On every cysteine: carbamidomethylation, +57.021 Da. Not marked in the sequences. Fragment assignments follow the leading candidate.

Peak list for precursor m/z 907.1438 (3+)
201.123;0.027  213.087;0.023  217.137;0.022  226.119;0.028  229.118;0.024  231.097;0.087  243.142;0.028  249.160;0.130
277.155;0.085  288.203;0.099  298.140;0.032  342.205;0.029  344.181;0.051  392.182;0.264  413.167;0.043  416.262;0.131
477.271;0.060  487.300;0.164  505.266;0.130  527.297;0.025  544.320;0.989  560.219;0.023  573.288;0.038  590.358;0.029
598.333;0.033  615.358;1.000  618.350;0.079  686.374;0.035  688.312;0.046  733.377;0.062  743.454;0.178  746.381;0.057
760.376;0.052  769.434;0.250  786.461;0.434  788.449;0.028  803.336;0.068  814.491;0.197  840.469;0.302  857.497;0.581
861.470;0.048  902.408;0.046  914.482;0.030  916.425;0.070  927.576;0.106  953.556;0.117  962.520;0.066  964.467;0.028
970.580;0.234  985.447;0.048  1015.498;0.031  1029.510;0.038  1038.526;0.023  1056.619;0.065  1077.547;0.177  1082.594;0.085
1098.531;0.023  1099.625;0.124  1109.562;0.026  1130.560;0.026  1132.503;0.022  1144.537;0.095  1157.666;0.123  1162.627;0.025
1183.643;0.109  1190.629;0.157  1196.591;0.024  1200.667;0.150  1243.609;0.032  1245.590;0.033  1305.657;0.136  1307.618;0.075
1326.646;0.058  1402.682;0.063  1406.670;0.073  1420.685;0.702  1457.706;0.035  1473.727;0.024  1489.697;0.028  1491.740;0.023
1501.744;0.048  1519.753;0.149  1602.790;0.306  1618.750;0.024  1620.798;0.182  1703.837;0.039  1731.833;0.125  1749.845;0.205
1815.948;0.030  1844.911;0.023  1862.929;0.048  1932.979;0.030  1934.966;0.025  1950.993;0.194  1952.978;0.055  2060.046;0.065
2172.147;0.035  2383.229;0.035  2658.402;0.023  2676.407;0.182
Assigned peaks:
ion	m/z
y2+	288.203
y3+	416.262
y4+	487.300
y5+	544.320
y6+	615.358
y7+	786.461
y8+	857.497
y9+	970.580
y10+	1099.625
y11+	1200.667
b2+	277.155
b3+	392.182
b4+	505.266
b5+	618.350
b6+	733.377
b7+	861.470
b8+	962.520
b9+	1077.547
b10+	1190.629
b11+	1305.657
b12+	1420.685
b13+	1519.753
b13++	760.376
b14+	1620.798
b15+	1749.845
b16+	1862.929
y5-NH3+	527.297
y6-NH3+	598.333
y7-NH3+	769.434
y8-NH3+	840.469
y9-NH3+	953.556
y10-NH3+	1082.594
y11-NH3+	1183.643
b12-H2O+	1402.682
b13-H2O+	1501.744
b14-H2O+	1602.790
b15-H2O+	1731.833
b16-H2O+	1844.911
a2+	249.160
a4+	477.271
a5+	590.358
internal VT	201.123
internal TE-H2O	213.087
internal DL	229.118
internal TE	231.097
internal DLL	342.205
internal TEL	344.181
Top hit: IYDLLDKTDIDDVTELAK[+43.0058]AGAQIR (prob. 0.90)
Calculated monoisotopic mass: 2718.4076 Da; Matched intensity: 75%; Precursor neutral mass: 2718.410 Da

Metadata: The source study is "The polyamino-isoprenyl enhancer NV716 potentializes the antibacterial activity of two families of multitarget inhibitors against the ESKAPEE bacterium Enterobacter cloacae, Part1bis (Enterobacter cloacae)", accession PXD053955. The material is from Enterobacter cloacae. Sample details: strain: ATCC 23355; material: cell lysate; extract: streptavidin enrichment of click-labelled proteins. Protease: trypsin. Mass spectrometer: Q Exactive Plus. Processing: isotope clusters collapsed and converted to charge 1; other peaks left as measured.